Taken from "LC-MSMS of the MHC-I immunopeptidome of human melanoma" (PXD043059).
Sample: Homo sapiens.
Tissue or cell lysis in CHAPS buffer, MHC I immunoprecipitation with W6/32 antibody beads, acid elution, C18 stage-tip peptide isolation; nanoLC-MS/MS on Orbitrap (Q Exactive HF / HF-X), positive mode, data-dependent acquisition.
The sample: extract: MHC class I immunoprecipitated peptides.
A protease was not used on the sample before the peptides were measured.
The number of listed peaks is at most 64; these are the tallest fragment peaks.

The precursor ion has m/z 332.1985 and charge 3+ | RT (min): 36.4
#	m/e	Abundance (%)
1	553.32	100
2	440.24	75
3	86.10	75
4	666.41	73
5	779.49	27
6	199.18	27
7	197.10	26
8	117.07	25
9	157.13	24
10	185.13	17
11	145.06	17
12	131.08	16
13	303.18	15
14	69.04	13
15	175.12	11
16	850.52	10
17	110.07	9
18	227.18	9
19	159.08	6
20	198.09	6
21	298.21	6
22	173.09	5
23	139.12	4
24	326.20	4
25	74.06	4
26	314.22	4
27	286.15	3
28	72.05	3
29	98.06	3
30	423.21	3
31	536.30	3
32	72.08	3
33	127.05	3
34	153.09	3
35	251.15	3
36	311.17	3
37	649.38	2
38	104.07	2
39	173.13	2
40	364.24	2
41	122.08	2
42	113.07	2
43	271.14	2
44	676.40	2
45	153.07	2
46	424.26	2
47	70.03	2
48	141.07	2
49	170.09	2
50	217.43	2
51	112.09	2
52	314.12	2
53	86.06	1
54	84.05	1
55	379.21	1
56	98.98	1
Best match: GSALILHQR
Certainty: 99%
Not ruled out: n/a
Theoretical neutral mass: 993.5720 Da; Bond coverage: 7 of 8; Taxon: Homo sapiens; Neutral mass: 993.574 Da; Stretches of unproven order: G1-S2
Matched peaks: y1 175.12, y2 303.18, y3 440.24, y4 553.32, y5 666.41, y6 779.49, y7 850.52, b2 145.06, y2-NH3 286.15, y3-NH3 423.21, y4-NH3 536.30, y5-NH3 649.38, b2-H2O 127.05, b3-H2O 198.09, b4-H2O 311.17, b5-H2O 424.26, a2 117.07, p-H2O³⁺ 326.20, internal SA-CO 131.08, internal SA-H2O 141.07, internal AL-CO 157.13, internal SA 159.08, internal AL 185.13, internal LI-CO 199.18, internal LI 227.18, internal LH 251.15, internal ALI 298.21, internal ILH 364.24, internal LHQ 379.21, imm Q-NH3 84.05, imm L/I 86.10, imm H 110.07, imm R-NH3 112.09